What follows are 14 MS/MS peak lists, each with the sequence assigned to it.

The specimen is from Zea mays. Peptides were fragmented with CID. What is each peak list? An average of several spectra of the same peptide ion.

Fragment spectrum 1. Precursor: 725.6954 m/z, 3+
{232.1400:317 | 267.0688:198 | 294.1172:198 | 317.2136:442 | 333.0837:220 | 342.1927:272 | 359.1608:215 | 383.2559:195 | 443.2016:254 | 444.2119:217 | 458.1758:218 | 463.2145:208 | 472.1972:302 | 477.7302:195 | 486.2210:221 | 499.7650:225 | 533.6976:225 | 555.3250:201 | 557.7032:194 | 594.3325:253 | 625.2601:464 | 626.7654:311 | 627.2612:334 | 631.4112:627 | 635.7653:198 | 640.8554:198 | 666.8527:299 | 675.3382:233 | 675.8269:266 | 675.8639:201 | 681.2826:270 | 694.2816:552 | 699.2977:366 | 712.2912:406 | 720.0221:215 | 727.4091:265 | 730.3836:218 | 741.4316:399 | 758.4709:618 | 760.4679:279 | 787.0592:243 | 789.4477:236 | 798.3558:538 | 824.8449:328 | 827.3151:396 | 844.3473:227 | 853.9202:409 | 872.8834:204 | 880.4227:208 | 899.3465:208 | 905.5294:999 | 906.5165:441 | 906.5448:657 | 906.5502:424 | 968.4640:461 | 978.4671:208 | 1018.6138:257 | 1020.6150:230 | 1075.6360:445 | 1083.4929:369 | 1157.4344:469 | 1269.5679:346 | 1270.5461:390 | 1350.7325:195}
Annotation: 317.21 (y3), 758.47 (y7), 905.53 (y8), 1018.61 (y9), 1075.64 (y10), 625.26 (b6), 712.29 (b7), 827.32 (b8), 1157.43 (b12), 1270.55 (b13), 635.77 (b13++), 741.43 (y7-NH3), 694.28 (b7-H2O), 626.77 (b13-H2O++), 627.26 (b13-NH3++), 720.02 (precursor-NH3+++), 383.26 (int. IVGL), 906.54 (y8 isotope)
Possible sequences:
* HADFPGSN(deam)N(deam)GTGLFQTIVGLK, probability 90%
Share of listed intensity explained: 38%

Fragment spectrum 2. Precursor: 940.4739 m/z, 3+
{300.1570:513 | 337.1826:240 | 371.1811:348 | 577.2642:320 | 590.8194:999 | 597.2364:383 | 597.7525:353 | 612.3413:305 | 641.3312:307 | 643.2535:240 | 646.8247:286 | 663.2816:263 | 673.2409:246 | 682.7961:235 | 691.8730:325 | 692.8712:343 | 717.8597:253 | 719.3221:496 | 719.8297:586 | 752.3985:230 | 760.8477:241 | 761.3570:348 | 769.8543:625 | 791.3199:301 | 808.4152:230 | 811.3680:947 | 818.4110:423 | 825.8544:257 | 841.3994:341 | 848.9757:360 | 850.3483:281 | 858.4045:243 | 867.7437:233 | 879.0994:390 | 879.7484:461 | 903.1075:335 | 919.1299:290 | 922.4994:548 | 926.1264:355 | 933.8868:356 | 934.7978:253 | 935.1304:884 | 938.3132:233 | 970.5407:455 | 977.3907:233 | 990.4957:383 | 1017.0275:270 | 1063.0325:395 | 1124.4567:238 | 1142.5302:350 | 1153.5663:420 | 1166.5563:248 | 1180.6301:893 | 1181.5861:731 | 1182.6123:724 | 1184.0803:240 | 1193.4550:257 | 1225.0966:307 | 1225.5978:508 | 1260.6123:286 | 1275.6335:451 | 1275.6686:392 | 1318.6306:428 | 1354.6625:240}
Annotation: 612.34 (y6), 1180.63 (y11), 590.82 (y11++), 641.33 (y12++), 691.87 (y13++), 1181.59 (y21++), 1225.10 (y22++), 1260.61 (y23++), 879.10 (y24+++), 300.16 (b3), 371.18 (b4), 791.32 (b8), 977.39 (b9), 1124.46 (b10), 1193.46 (b11-H2O), 919.13 (precursor-CH4SO+++), 934.80 (precursor-NH3+++), 1225.60 (y22++ isotope)
Possible sequences:
* IADASGM(ox)EWFSIITTPNPIFSHLAGK, probability 90%
Share of listed intensity explained: 30%

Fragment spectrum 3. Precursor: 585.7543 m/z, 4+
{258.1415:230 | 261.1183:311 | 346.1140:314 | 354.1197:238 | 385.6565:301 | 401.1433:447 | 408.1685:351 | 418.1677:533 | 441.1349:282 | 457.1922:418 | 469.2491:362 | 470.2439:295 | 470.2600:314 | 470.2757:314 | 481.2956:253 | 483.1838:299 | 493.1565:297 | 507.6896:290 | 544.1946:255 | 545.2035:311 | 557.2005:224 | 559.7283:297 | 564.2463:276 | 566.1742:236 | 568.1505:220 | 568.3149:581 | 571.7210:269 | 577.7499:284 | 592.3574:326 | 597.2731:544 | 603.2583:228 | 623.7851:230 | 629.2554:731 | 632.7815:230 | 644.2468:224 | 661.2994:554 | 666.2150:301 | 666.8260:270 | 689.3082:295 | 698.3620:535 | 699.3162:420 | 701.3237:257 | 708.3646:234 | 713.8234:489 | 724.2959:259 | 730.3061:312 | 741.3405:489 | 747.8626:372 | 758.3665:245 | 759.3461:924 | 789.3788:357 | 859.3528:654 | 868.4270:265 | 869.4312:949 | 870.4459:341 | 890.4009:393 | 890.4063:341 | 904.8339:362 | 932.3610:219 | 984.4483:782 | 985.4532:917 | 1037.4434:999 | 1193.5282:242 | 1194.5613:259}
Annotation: 759.35 (y6), 890.40 (y7), 1037.44 (y8), 1193.53 (y10), 597.27 (y10++), 632.78 (y11++), 661.30 (y12++), 258.14 (b2), 418.17 (b3), 629.26 (b5), 730.31 (b6), 859.35 (b7), 623.79 (y11-H2O++), 401.14 (b3-NH3), 346.11 (int. C(cam)GAG)
Possible sequences:
* KEC(cam)PNTEC(cam)GAGVFMANHFDR, probability 99%
Share of listed intensity explained: 30%
Protein match: Ubiquitin-ribosomal protein eS31 fusion protein (UBF9, P27923)
Species: Zea mays

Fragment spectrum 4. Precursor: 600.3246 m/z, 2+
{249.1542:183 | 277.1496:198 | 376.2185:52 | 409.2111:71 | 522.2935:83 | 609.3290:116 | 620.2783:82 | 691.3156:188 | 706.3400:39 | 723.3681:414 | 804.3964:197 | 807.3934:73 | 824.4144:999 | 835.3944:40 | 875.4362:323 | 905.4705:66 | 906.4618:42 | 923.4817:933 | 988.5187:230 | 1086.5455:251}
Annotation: 409.21 (y3), 522.29 (y4), 609.33 (y5), 723.37 (y6), 824.41 (y7), 923.48 (y8), 1086.55 (y9), 277.15 (b2), 376.22 (b3), 706.34 (y6-NH3), 807.39 (y7-NH3), 905.47 (y8-H2O), 906.46 (y8-NH3), 249.15 (a2)
Possible sequences:
* IYVTNSLFSR, probability 99%
Share of listed intensity explained: 77%

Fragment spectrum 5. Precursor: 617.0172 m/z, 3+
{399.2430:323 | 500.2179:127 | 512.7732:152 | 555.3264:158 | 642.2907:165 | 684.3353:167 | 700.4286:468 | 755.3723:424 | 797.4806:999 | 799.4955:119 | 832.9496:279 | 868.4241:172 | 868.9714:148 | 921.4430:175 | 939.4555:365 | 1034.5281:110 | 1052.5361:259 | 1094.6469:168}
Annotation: 700.43 (y6), 797.48 (y7), 399.24 (y7++), 1094.65 (y10), 832.95 (y15++), 684.34 (b6), 755.37 (b7), 939.46 (b9), 1052.54 (b10), 921.44 (b9-H2O), 1034.53 (b10-H2O), 500.22 (int. SFQH)
Possible sequences:
* LASFQHAPSIPPFIVPK, probability 90%
Share of listed intensity explained: 81%

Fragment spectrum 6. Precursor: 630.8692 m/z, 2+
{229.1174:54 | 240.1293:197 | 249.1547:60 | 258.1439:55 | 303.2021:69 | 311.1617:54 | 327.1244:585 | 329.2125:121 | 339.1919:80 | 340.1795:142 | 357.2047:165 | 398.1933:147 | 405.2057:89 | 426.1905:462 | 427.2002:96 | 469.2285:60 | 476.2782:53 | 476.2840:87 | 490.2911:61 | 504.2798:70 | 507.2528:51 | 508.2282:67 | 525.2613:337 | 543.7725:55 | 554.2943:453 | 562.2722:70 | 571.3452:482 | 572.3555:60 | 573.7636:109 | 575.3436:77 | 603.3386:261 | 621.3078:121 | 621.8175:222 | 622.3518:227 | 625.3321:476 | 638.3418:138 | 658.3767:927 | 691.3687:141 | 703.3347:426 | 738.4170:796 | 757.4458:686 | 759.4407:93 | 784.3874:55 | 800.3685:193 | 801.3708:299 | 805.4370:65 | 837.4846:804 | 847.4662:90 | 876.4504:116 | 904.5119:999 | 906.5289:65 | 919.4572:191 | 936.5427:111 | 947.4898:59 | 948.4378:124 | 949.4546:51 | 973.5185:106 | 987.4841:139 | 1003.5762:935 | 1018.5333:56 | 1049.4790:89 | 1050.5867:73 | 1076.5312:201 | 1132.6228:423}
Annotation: 571.35 (y5), 658.38 (y6), 757.45 (y7), 904.51 (y8), 1003.58 (y9), 1132.62 (y10), 258.14 (b2), 357.20 (b3), 504.28 (b4), 603.34 (b5), 973.52 (b9), 240.13 (b2-H2O), 339.19 (b3-H2O), 340.18 (b3-NH3), 329.21 (a3), 476.28 (a4), 575.34 (a5), 622.35 (precursor-NH3++), 229.12 (int. EV), 572.36 (y5 isotope)
Possible sequences:
* KEVFVSPSVLR, probability 99%
Share of listed intensity explained: 43%

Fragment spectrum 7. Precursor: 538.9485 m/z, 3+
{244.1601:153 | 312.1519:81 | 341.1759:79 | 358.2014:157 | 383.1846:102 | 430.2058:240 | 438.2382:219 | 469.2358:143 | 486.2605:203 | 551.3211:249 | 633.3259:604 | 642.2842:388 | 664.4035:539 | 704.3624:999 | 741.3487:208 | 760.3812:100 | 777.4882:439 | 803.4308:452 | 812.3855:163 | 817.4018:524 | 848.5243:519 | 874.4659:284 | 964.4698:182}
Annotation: 244.16 (y2), 358.20 (y3), 486.26 (y4), 633.33 (y5), 704.36 (y6), 803.43 (y7), 874.47 (y8), 430.21 (b4), 642.28 (b6), 741.35 (b7), 812.39 (b8), 341.18 (y3-NH3), 469.24 (y4-NH3), 964.47 (b10-H2O), 312.15 (int. PDV), 383.18 (int. PDVA)
Possible sequences:
* IMANPDVAVAFQNPK, probability 99%
Share of listed intensity explained: 63%

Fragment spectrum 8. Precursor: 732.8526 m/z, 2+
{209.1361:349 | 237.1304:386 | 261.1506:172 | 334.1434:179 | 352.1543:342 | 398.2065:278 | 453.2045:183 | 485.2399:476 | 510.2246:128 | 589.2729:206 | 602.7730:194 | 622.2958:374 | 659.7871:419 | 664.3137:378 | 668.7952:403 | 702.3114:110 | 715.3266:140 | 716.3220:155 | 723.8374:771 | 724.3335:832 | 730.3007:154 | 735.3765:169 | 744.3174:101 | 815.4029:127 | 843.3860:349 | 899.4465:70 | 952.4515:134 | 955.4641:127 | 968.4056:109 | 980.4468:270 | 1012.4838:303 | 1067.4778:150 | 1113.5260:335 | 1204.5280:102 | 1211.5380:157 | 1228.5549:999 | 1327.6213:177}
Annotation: 261.15 (y2), 398.21 (y3), 485.24 (y4), 622.30 (y5), 735.38 (y6), 955.46 (y8), 1012.48 (y9), 1113.53 (y10), 1228.55 (y11), 1327.62 (y12), 664.31 (y12++), 237.13 (b2), 352.15 (b3), 453.20 (b4), 510.22 (b5), 730.30 (b7), 843.39 (b8), 980.45 (b9), 1067.48 (b10), 1204.53 (b11), 602.77 (b11++), 659.79 (b12++), 1211.54 (y11-NH3), 334.14 (b3-H2O), 209.14 (a2), 702.31 (a7), 815.40 (a8), 952.45 (a9), 723.84 (precursor-H2O++), 724.33 (precursor-NH3++)
Possible sequences:
* HVDTGGYLHSHNK, probability 99%
Share of listed intensity explained: 89%

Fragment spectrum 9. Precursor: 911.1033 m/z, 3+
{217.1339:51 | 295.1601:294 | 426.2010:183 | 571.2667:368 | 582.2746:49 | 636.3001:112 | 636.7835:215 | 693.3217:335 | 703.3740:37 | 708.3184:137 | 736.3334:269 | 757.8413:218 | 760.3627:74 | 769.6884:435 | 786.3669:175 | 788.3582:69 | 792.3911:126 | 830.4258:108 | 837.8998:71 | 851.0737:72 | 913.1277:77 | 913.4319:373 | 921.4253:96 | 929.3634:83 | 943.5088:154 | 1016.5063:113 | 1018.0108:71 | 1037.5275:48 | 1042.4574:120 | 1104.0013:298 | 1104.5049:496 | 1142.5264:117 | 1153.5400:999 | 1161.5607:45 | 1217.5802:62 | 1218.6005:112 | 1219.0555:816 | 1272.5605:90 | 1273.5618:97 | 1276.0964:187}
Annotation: 295.16 (y2), 426.20 (y3), 1217.58 (y11), 1273.56 (y23++), 929.36 (b9), 1042.46 (b10), 571.27 (b11++), 1272.56 (b12), 636.78 (b12++), 693.32 (b13++), 757.84 (b14++), 786.37 (b15++), 1104.00 (b21++), 1153.54 (b22++), 1219.06 (b23++), 708.32 (y6-H2O), 1142.53 (y10-H2O), 636.30 (int. PIHSSN), 1104.50 (b21++ isotope)
Possible sequences:
* KGTDDEPGEIVMIEGPIHSSNVMLY, probability 90%
Share of listed intensity explained: 66%

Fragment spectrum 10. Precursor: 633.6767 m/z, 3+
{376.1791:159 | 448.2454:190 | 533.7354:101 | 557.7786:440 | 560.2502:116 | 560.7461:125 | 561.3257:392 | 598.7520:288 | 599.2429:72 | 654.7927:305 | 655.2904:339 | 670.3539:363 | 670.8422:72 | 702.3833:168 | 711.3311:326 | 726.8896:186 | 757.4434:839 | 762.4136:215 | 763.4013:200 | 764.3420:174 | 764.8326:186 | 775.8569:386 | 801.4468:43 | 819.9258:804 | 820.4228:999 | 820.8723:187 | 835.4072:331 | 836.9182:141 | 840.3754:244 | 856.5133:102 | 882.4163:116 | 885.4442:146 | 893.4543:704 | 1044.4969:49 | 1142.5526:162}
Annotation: 448.25 (y4), 561.33 (y5), 757.44 (y7), 856.51 (y8), 670.35 (y12++), 726.89 (y13++), 762.41 (y14++), 819.93 (y15++), 893.45 (y16++), 376.18 (b3), 1142.55 (b10), 820.42 (y15++ isotope)
Possible sequences:
* LFDAIVSHC(cam)VPVIVSSR, probability 99%
Share of listed intensity explained: 53%

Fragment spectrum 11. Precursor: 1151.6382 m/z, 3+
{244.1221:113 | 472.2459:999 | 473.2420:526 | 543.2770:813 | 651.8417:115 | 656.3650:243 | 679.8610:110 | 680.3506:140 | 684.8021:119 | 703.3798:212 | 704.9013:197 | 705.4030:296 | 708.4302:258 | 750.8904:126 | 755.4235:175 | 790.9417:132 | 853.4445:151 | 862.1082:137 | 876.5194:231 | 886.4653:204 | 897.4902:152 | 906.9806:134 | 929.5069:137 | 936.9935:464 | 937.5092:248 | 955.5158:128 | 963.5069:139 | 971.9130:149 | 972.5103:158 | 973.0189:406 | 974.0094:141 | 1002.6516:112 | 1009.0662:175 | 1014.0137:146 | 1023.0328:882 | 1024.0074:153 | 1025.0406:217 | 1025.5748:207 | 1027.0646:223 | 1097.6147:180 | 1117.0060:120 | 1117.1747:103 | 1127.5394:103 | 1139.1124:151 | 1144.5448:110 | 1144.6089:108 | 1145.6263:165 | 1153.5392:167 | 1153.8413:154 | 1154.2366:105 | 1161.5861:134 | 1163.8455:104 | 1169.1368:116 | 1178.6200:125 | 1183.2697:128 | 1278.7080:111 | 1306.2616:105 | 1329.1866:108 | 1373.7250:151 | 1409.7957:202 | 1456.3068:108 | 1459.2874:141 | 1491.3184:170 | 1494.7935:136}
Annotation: 472.25 (y4), 543.28 (y5), 656.37 (y6), 897.49 (y8), 1097.61 (y10), 704.90 (y13++), 755.42 (y14++), 790.94 (y15++), 1025.57 (y20++), 708.43 (b8), 876.52 (b10), 651.84 (b14++), 750.89 (b16++), 886.47 (b19++), 936.99 (b20++), 972.51 (b21++), 1023.03 (b22++), 1178.62 (b25++), 1491.32 (b31++), 963.51 (b21-H2O++), 1014.01 (b22-H2O++), 1145.63 (precursor-H2O+++), 473.24 (y4 isotope), 705.40 (y13++ isotope), 937.51 (b20++ isotope)
Possible sequences:
* KVAVAAPAPAPEEATPTGLTATPTLTVQLLAPEAR, probability 90%
Share of listed intensity explained: 57%

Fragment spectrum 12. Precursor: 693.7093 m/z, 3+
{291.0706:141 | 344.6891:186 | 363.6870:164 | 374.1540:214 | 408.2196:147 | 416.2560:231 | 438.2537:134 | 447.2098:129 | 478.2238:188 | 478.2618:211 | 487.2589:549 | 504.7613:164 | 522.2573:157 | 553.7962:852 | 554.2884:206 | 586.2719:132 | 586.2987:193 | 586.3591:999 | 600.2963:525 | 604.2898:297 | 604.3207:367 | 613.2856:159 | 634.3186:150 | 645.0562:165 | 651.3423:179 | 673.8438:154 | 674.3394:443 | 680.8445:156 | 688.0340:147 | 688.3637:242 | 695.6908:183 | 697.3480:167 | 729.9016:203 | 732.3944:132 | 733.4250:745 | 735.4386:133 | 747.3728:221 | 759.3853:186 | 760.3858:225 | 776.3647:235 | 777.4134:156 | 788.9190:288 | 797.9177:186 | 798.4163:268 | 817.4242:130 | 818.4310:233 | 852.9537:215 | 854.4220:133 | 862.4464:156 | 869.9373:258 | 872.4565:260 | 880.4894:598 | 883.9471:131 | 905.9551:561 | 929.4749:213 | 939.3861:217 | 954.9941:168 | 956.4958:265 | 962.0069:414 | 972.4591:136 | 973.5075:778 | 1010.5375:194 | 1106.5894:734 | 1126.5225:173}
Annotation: 416.26 (y3), 586.36 (y5), 733.43 (y6), 880.49 (y7), 1106.59 (y9), 553.80 (y9++), 604.32 (y10++), 797.92 (y13++), 962.01 (y16++), 759.39 (b7), 872.46 (b8), 973.51 (b9), 487.26 (b9++), 600.30 (b11++), 673.84 (b12++), 747.37 (b13++), 788.92 (y13-H2O++), 852.95 (y14-H2O++), 956.50 (b9-NH3), 688.03 (precursor-NH3+++), 554.29 (y9++ isotope), 688.36 (precursor-NH3+++ isotope), 798.42 (y13++ isotope)
Possible sequences:
* GVISQHHLTPEFFGLLQR, probability 99%
Share of listed intensity explained: 55%

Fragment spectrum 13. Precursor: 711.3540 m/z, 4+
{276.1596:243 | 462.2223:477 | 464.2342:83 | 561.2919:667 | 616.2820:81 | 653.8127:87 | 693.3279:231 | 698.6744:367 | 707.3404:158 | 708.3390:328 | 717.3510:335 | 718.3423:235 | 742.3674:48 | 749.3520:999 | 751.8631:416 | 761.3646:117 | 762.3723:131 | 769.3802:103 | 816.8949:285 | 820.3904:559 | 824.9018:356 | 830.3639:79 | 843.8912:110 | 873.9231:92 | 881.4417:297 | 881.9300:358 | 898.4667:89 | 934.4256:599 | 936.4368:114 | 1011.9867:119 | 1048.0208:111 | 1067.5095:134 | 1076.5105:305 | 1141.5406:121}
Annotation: 276.16 (y2), 462.22 (y4), 561.29 (y5), 749.35 (y7), 820.39 (y8), 934.43 (y9), 742.37 (b6), 898.47 (b8), 717.35 (b13++), 824.90 (b15++), 881.44 (b16++), 1011.99 (b18++), 698.67 (b19+++), 1141.54 (b21++), 761.36 (b21+++), 708.34 (b13-H2O++), 751.86 (b14-H2O++), 1067.51 (b20-NH3++), 881.93 (b16++ isotope)
Possible sequences:
* KNVWDVVGHDPSVSQLFNAGMVADTR, probability 90%
Share of listed intensity explained: 75%

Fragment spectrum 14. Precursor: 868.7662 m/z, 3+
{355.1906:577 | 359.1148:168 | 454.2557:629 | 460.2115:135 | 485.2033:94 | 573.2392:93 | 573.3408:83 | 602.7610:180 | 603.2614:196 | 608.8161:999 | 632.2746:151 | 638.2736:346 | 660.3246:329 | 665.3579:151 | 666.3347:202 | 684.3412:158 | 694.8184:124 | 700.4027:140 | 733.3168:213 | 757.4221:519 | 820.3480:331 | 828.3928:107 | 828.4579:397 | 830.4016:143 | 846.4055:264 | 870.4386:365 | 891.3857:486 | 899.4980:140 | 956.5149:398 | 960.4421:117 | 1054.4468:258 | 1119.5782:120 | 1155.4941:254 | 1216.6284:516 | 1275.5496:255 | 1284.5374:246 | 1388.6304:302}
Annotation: 700.40 (y7), 757.42 (y8), 828.46 (y9), 899.50 (y10), 956.51 (y11), 1119.58 (y12), 1216.63 (y13), 608.82 (y13++), 665.36 (y14++), 485.20 (b4), 632.27 (b5), 733.32 (b6), 846.41 (b7), 960.44 (b8), 602.76 (b10++), 1275.55 (b11), 638.27 (b11++), 1388.63 (b12), 694.82 (b12++), 828.39 (b7-H2O), 359.11 (int. NED), 460.21 (int. PYGAA), 603.26 (b10++ isotope)
Possible sequences:
* HSPYFTINEDALPYGAAGQAALAAR, probability 99%
Share of listed intensity explained: 59%